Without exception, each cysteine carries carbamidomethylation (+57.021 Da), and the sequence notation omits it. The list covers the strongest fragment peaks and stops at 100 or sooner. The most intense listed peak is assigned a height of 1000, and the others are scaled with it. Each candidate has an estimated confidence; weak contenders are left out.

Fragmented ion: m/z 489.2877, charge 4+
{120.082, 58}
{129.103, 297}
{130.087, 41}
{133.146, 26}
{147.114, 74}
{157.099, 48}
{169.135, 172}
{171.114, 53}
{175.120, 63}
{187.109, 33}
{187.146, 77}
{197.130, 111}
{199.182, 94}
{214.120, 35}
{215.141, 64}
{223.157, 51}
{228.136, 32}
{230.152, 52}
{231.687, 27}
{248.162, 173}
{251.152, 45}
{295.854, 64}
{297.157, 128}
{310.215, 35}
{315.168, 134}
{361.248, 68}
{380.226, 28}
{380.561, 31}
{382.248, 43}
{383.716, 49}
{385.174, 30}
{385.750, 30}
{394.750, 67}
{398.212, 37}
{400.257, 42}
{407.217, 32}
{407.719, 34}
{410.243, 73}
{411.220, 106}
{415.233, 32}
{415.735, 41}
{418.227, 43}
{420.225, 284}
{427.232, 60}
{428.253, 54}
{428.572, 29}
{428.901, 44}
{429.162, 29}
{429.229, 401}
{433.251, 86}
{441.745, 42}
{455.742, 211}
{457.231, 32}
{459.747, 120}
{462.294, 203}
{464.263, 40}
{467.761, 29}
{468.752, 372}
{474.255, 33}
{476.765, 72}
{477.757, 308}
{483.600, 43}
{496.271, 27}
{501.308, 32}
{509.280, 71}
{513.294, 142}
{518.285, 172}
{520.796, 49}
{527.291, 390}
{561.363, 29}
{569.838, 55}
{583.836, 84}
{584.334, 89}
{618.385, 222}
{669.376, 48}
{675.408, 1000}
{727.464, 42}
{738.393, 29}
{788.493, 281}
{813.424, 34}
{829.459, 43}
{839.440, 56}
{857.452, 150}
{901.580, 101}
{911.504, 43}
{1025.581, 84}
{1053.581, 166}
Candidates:
1. RKPSAESTPVLLGGVTITK (secure)
Formula: C86H152N24O27
Theoretical neutral mass: 1953.1259 Da
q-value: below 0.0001
Protein: RE1-silencing transcription factor-like isoform X4 (LOC113493546, A0A7E5VGK3)
Protein's organism: Trichoplusia ni
Observed mass: 1953.122 Da
Residues whose order the peaks leave open: R1-S4, A5-E6, S7-T8
Annotated peaks: 675.41 (y_7) | 429.23 (b_8 2+) | 527.29 (b_10 2+) | 468.75 (b_9-H2O 2+) | 477.76 (b_9 2+) | 129.10 (y_1-H2O) | 420.23 (b_8-H2O 2+) | 788.49 (y_8) | 618.39 (y_6) | 462.29 (y_4) | 248.16 (y_2) | 518.29 (b_10-H2O 2+) | 169.14 (internal PV-CO) | 1053.58 (b_10) | 857.45 (b_8) | 315.17 (internal GGVT) | 197.13 (internal PV) | 901.58 (y_9) | 584.33 (b_11 2+ isotope) | 583.84 (b_11 2+) | 1025.58 (a_10) | 187.15 (internal TI-CO) | 147.11 (y_1) | 361.25 (y_3) | 394.75 (y_8 2+) | 215.14 (internal TI) | 839.44 (b_8-H2O) | 171.11 (internal LG) | 230.15 (y_2-H2O) | 157.10 (b_4 3+) | 669.38 (b_6) | 829.46 (a_8) | 130.09 (y_1-NH3) | 310.22 (internal PVL) | 214.12 (internal GGV) | 228.14 (internal LGG) | 385.75 (y_8-H2O 2+) | 385.17 (internal PSAE) | 561.36 (y_5) | 738.39 (b_7-H2O)

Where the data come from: In terms of species, the sample is from Trichoplusia ni. The sample: strain: High Five cells; material: purified recombinant human UBR4/KCMF1/CALM1 complex with copurified insect proteins; extract: HisTrap affinity and size-exclusion purification. The peptides result from digestion with trypsin. Instrument and fragmentation method: Orbitrap Exploris 480, HCD.